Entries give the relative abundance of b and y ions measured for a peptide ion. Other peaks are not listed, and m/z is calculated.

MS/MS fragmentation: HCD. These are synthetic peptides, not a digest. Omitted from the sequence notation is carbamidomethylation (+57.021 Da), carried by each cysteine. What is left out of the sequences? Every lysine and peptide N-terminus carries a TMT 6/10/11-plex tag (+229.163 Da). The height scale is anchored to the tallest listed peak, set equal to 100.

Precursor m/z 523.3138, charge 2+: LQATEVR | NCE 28
175.119 21 (y1) | 274.187 100 (y2) |
343.254 10 (b1) | 471.313 5 (b2) |
504.278 1 (y4) | 542.350 4 (b3) |
575.315 2 (y5) | 643.398 4 (b4) |
703.373 4 (y6) | 772.440 36 (b5) |
871.509 5 (b6)

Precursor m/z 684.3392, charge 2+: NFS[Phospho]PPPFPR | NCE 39
175.119 20 (y1) | 272.172 31 (y2) |
344.213 53 (b1) | 419.240 2 (y3) |
491.282 20 (b2) | 516.293 14 (y4) |
613.346 25 (y5) | 710.398 100 (y6)

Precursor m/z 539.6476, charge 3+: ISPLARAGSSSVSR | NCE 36
175.119 100 (y1) | 262.151 10 (y2) |
268.145 2 (y5++) | 311.661 1 (y6++) |
343.254 36 (b1) | 361.219 6 (y3) |
375.691 1 (y8++) | 430.286 68 (b2) |
434.284 41 (b6++) | 448.251 12 (y4) |
453.741 5 (y9++) | 469.803 4 (b7++) |
489.260 6 (y10++) | 527.339 3 (b3) |
535.283 18 (y5) | 541.830 6 (b9++) |
545.802 2 (y11++) | 585.346 16 (b10++) |
594.328 29 (y12++) | 622.315 17 (y6) |
628.862 87 (b11++) | 637.844 69 (y13++) |
640.423 59 (b4) | 678.396 46 (b12++) |
679.337 56 (y7) | 711.460 20 (b5) |
721.912 59 (b13++) | 750.374 76 (y8) |
1256.716 2 (b11)

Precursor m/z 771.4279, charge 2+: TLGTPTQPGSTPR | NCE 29
175.119 5 (y1) | 272.172 17 (y2) |
331.218 54 (b1) | 444.302 51 (b2) |
501.323 27 (b3) | 602.371 86 (b4) |
614.326 45 (y6) | 742.384 3 (y7) |
800.472 5 (b6) | 928.530 70 (b7) |
940.485 100 (y9) | 1041.532 19 (y10) |
1098.554 58 (y11) | 1169.636 5 (b10) |
1211.638 46 (y12) | 1270.684 17 (b11)

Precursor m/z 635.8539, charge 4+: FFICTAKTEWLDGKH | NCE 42
156.077 100 (y1) | 257.171 6 (y2++) |
285.682 13 (y3++) | 343.195 9 (y4++) |
377.239 32 (b1) | 399.737 3 (y5++) |
492.777 2 (y6++) | 513.335 7 (y2) |
524.307 52 (b2) | 548.315 7 (y10+++) |
570.356 29 (y3) | 637.391 29 (b3) |
663.886 13 (b7++) | 685.383 29 (y4) |
714.410 9 (b8++) | 778.931 26 (b9++) |
786.451 4 (y9++) | 795.780 2 (b14+++) |
797.422 7 (b4) | 798.467 12 (y5) |
871.971 4 (b10++) | 872.493 4 (y11++) |
898.469 4 (b5) | 969.507 4 (b6) |
984.546 4 (y6) | 986.026 3 (b12++) |
1113.589 2 (y7)

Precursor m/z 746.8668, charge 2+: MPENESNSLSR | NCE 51
175.119 87 (y1) | 262.151 20 (y2) |
361.211 100 (b1) | 375.235 9 (y3) |
458.263 6 (b2) | 462.267 12 (y4) |
576.310 6 (y5) | 587.306 39 (b3) |
663.342 14 (y6) | 701.349 27 (b4) |
792.385 3 (y7) | 830.392 9 (b5) |
906.428 5 (y8) | 917.424 3 (b6) |
1031.467 1 (b7) | 1035.470 2 (y9) |
1132.523 3 (y10)

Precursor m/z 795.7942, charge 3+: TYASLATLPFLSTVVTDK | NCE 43
331.218 14 (b1) | 376.276 100 (y1) |
491.303 32 (y2) | 494.281 23 (b2) |
565.318 29 (b3) | 592.350 65 (y3) |
652.350 79 (b4) | 691.419 83 (y4) |
765.434 63 (b5) | 790.487 21 (y5) |
836.472 67 (b6) | 891.535 12 (y6) |
937.519 79 (b7) | 978.567 17 (y7) |
1050.603 21 (b8)

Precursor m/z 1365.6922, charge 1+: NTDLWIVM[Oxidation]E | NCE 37
295.096 1 (y2) | 344.213 8 (b1) |
445.261 5 (b2) | 560.288 100 (b3) |
673.372 57 (b4) | 859.451 48 (b5) |
972.535 20 (b6) | 1071.604 4 (b7)

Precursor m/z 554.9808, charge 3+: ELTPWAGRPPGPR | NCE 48
175.119 29 (y1) | 213.627 2 (y4++) |
262.153 6 (y5++) | 272.172 8 (y2) |
329.193 7 (y3) | 340.204 2 (y6++) |
359.213 100 (b1) | 404.233 2 (y8++) |
426.246 30 (y4) | 472.297 81 (b2) |
497.272 2 (y9++) | 523.299 63 (y5) |
545.799 11 (y10++) | 570.822 2 (b8++) |
573.345 87 (b3) | 596.323 2 (y11++) |
619.348 1 (b9++) | 652.865 2 (y12++) |
736.421 1 (y7) | 807.458 3 (y8) |
856.477 3 (b5) | 927.514 1 (b6) |
993.538 2 (y9) | 1090.590 4 (y10)